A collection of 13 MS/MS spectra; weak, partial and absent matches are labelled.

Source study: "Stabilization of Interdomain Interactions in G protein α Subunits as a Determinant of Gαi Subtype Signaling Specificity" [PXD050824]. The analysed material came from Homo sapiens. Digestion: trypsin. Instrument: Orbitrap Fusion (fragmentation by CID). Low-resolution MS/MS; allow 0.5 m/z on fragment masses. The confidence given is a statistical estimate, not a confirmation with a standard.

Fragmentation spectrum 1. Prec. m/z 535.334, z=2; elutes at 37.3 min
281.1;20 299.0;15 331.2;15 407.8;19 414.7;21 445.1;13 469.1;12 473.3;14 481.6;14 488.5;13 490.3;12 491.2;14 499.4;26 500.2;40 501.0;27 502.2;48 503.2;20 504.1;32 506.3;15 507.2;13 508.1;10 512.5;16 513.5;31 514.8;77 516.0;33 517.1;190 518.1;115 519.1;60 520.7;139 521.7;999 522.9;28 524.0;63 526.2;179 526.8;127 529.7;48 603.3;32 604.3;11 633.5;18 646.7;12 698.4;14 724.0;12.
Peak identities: no assignments
Sequence: no peptide assigned
Observed mass: 1068.653 Da

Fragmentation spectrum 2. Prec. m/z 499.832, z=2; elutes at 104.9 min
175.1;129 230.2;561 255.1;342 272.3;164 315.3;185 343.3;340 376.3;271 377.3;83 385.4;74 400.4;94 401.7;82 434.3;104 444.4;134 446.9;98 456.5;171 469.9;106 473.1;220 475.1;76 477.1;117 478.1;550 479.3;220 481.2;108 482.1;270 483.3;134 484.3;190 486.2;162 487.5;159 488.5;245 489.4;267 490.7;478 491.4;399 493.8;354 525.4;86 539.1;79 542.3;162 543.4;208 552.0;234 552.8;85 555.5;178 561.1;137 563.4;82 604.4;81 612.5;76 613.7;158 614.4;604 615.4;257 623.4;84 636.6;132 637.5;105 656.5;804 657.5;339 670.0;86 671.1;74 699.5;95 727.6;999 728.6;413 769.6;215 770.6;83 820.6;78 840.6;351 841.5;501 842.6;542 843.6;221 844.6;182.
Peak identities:
m/z 175.1: y1
m/z 272.3: y2
m/z 385.4: y3
m/z 456.5: y4
m/z 555.5: y5
m/z 656.5: y6
m/z 343.3: b1
m/z 444.4: b2
m/z 543.4: b3
m/z 614.4: b4
m/z 727.6: b5
m/z 525.4: b3-H2O
m/z 315.3: a1
m/z 490.7: p-H2O^2
m/z 615.4: b4+i
m/z 657.5: y6+i
m/z 728.6: b5+i
Sequence: (tmt)-ITVALPR
Confidence: high, 90%
Alternatives: none in contention
Monoisotopic mass: 997.6487 Da
Bonds covered: 6 of 6
Observed mass: 997.649 Da

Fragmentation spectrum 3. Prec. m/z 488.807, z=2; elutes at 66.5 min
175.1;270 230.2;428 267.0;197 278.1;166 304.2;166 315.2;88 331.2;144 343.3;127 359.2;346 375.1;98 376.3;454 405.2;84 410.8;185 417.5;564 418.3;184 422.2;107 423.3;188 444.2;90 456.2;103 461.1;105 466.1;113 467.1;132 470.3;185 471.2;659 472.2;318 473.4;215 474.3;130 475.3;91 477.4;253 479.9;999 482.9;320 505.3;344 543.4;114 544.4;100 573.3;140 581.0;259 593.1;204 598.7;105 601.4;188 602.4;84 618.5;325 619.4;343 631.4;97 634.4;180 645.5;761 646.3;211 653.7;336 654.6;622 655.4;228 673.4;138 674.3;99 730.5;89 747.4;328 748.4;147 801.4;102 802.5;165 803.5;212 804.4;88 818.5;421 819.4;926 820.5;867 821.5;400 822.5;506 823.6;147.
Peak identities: no assignments
Sequence: not identified
Observed mass: 975.599 Da

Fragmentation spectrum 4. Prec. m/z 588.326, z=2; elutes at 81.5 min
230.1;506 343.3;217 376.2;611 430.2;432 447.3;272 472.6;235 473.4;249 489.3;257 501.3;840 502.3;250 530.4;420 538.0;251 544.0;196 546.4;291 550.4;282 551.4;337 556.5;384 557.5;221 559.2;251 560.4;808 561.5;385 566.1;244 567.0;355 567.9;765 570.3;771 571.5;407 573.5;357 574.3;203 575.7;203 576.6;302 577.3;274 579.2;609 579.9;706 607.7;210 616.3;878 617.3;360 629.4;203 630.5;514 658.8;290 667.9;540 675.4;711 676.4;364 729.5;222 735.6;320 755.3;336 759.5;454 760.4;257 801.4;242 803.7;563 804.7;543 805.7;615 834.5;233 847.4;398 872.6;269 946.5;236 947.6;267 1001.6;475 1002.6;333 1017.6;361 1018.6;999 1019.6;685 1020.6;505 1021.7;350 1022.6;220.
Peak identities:
m/z 546.4: y4
m/z 675.4: y5
m/z 343.3: b1
m/z 430.2: b2
m/z 501.3: b3
m/z 630.5: b4
m/z 759.5: b5
m/z 872.6: b6
m/z 1001.6: b7
m/z 729.5: y6-NH3
m/z 473.4: a3
m/z 579.2: p-H2O^2
m/z 502.3: b3+i
m/z 676.4: y5+i
m/z 760.4: b5+i
m/z 1002.6: b7+i
Sequence: (tmt)-LSAEELER
Confidence: high, 90%
Alternatives: none in contention
Monoisotopic mass: 1174.6397 Da
Bonds covered: 7 of 7
Observed mass: 1174.637 Da

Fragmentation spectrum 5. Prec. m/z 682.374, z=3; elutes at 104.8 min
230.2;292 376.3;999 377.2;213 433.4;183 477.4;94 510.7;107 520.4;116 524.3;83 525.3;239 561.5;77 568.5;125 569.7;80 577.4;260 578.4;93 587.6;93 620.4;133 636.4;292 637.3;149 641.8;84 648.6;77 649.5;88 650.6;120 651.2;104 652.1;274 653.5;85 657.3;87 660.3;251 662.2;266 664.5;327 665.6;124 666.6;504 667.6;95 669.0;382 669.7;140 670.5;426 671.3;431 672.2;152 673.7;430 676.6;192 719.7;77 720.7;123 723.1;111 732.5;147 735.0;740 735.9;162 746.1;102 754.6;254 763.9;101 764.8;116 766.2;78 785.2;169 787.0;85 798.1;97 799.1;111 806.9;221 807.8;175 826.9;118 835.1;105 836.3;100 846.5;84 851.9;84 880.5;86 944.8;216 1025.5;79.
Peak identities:
m/z 376.3: y1
m/z 433.4: y2
m/z 520.4: y3
m/z 577.4: y4
m/z 620.4: b10^2
m/z 735.0: b12^2
m/z 806.9: b14^2
m/z 846.5: y7-NH3
m/z 754.6: b13-H2O^2
m/z 676.6: p-H2O^3
m/z 377.2: y1+i
m/z 578.4: y4+i
Sequence: (tmt)-GYNATVLAYGQTGSGK(tmt)
Confidence: moderate, 70%
Alternatives: something unlisted, very low, 30%
Observed mass: 2044.100 Da

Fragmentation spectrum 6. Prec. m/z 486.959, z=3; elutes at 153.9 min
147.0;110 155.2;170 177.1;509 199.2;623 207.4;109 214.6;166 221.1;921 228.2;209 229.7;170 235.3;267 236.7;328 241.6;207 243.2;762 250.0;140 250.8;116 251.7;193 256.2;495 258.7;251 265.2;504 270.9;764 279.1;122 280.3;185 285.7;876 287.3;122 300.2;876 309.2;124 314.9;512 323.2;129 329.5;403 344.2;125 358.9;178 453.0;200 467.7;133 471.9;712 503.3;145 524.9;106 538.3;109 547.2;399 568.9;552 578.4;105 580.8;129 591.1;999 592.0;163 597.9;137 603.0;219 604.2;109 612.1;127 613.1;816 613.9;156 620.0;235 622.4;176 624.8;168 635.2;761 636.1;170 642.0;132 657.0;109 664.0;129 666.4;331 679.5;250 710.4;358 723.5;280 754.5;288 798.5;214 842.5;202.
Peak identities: no assignments
Sequence: no peptide assigned
Observed mass: 1457.855 Da

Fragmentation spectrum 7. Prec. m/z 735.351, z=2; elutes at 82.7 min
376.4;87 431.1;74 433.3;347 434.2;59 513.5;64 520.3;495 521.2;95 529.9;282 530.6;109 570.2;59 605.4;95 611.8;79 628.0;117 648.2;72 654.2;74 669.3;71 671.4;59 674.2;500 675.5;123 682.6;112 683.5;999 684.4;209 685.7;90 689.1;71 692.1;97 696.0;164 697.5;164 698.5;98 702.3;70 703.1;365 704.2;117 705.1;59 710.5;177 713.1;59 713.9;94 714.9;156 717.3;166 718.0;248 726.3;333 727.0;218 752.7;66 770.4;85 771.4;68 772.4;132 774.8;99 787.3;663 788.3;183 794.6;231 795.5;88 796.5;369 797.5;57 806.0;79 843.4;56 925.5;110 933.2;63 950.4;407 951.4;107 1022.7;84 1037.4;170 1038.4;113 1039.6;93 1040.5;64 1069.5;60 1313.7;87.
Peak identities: no assignments
Sequence: unidentified
Observed mass: 1468.687 Da

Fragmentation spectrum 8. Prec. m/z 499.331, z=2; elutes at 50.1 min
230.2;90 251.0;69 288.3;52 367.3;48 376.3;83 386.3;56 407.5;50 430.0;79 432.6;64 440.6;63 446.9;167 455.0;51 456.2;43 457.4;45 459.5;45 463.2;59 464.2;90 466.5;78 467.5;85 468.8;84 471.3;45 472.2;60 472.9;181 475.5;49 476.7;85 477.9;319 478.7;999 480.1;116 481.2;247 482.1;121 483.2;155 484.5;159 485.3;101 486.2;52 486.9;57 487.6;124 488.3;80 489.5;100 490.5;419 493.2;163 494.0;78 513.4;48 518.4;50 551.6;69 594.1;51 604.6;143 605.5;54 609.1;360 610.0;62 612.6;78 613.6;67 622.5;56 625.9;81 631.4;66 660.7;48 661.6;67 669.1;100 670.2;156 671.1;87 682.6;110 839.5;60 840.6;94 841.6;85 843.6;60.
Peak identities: no assignments
Sequence: none found
Observed mass: 996.647 Da

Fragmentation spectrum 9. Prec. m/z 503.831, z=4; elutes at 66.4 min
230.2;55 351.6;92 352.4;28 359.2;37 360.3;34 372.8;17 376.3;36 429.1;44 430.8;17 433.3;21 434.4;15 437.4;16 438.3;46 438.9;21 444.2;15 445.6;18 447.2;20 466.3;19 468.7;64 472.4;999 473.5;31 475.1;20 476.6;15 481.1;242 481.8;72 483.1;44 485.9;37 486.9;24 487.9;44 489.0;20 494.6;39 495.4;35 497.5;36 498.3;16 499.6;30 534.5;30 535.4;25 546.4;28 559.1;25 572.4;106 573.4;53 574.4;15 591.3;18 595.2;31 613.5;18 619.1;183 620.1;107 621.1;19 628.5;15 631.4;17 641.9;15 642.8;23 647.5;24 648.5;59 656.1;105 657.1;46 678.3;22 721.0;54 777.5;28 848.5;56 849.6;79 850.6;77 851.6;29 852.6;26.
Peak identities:
m/z 376.3: y1
m/z 572.4: y3
m/z 656.1: y8^2
m/z 351.6: b2^2
m/z 481.1: b7^3
m/z 619.1: y7-NH3^2
m/z 573.4: y3+i
Sequence: (tmt)-K(tmt)DGK(tmt)PVQPVK(tmt)
Confidence: very low, 35%
Alternatives: something unlisted, moderate, 65%
Observed mass: 2011.295 Da

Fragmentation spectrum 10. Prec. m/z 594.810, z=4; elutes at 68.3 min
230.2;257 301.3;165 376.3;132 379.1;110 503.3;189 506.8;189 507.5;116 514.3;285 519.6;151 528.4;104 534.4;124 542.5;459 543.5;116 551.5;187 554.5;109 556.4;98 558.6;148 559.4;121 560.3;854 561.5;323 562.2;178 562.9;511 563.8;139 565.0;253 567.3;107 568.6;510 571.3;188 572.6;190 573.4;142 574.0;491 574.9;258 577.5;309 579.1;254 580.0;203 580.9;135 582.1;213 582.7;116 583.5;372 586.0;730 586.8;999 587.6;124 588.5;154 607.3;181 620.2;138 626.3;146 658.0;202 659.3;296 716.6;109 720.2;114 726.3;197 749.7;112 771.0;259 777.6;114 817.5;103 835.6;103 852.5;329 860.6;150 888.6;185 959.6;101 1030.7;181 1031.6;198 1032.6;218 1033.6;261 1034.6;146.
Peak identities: no assignments
Sequence: unidentified
Observed mass: 2375.211 Da

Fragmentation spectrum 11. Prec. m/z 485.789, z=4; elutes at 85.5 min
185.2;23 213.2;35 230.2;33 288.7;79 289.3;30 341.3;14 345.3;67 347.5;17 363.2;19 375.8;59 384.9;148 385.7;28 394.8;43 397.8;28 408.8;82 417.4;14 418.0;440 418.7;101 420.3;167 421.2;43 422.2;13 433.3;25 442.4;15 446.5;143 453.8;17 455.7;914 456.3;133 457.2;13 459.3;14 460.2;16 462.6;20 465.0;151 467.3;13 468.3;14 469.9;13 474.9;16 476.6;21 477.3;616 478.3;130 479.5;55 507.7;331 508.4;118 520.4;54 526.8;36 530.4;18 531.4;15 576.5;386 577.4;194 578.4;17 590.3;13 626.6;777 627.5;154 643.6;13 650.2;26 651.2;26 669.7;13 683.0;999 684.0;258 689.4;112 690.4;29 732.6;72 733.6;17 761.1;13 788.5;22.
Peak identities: no assignments
Sequence: no peptide assigned
Observed mass: 1939.127 Da

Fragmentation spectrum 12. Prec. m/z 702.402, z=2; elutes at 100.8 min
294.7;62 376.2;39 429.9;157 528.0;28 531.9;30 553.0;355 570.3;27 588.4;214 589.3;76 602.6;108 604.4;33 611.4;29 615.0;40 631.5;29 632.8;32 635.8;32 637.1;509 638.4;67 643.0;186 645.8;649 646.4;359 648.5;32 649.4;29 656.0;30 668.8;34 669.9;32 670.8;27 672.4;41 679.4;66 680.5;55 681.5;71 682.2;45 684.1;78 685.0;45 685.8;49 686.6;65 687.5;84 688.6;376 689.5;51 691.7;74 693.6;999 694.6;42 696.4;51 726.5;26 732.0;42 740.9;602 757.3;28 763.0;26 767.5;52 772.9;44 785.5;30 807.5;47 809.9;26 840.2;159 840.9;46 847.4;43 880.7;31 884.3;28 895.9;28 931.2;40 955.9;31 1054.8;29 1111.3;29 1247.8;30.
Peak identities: no assignments
Sequence: no reliable match
Observed mass: 1402.789 Da

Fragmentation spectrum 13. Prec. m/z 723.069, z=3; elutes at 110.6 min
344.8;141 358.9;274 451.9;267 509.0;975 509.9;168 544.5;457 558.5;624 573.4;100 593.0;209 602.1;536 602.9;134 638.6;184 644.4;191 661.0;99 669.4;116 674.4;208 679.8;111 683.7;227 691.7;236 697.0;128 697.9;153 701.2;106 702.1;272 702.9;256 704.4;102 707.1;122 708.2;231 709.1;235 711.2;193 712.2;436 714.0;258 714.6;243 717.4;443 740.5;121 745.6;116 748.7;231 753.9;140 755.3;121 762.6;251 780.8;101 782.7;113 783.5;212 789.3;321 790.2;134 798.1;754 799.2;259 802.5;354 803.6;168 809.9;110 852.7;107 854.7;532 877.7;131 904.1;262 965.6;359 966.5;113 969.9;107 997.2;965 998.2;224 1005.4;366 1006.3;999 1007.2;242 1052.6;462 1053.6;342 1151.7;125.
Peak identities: no assignments
Sequence: unidentified
Observed mass: 2166.185 Da